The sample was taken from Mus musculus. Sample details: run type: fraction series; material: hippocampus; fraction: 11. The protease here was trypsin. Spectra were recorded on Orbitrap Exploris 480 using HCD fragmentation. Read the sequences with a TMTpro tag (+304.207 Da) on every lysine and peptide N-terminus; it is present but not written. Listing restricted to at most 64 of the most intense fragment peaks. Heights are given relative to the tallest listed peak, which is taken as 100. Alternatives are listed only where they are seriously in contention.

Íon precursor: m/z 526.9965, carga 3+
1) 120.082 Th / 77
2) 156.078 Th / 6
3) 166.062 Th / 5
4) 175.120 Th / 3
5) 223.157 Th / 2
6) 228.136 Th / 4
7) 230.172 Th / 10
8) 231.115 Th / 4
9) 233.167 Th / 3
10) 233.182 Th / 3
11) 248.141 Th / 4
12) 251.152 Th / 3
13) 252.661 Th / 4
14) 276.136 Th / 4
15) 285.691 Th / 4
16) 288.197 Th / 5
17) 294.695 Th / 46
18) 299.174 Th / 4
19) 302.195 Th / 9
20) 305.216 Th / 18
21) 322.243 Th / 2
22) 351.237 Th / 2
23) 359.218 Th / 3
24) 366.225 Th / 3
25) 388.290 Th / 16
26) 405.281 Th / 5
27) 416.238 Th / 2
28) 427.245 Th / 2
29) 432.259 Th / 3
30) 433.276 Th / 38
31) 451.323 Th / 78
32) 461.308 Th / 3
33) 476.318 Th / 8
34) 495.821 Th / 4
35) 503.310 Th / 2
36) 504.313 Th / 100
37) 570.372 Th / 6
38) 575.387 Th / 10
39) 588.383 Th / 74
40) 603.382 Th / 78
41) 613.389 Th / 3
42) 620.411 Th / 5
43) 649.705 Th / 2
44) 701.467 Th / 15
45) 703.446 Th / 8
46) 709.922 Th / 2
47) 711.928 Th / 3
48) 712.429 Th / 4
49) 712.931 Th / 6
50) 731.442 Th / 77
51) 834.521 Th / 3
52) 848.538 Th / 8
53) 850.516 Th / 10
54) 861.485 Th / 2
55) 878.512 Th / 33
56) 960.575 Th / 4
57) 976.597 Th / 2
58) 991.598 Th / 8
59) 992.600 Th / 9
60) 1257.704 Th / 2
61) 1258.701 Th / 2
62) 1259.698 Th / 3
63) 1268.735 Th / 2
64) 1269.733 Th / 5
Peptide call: QAVQFIHK, 99%
Modifications: only the fixed ones
Chemical formula: C61[13C]14H121N15[15N]4O17
Calculated mass: 1577.9539 Da
Explained intensity: 84%
Bonds covered: 7 of 7
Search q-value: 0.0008
Protein: Nuclear receptor-interacting protein 3 (Nrip3, Q9JJR9)
Neutral mass: 1577.968 Da
Ion assignments: {"immonium F": 120.082, "int. IH-CO": 223.157, "int. VQ": 228.136, "int. QF-CO": 248.141, "int. IH": 251.152, "int. QF": 276.136, "y2++": 294.695, "int. AVQ": 299.174, "intact tag": 305.216, "y3++": 351.237, "a1": 405.281, "b1": 433.276, "y1": 451.323, "a2": 476.318, "b2": 504.313, "y2-H2O": 570.372, "a3": 575.387, "y2": 588.383, "b3": 603.382, "y3": 701.467, "a4": 703.446, "b4": 731.442, "y4": 848.538, "a5": 850.516, "b5-NH3": 861.485, "b5": 878.512, "y5": 976.597, "b6": 991.598, "b6 13C": 992.600}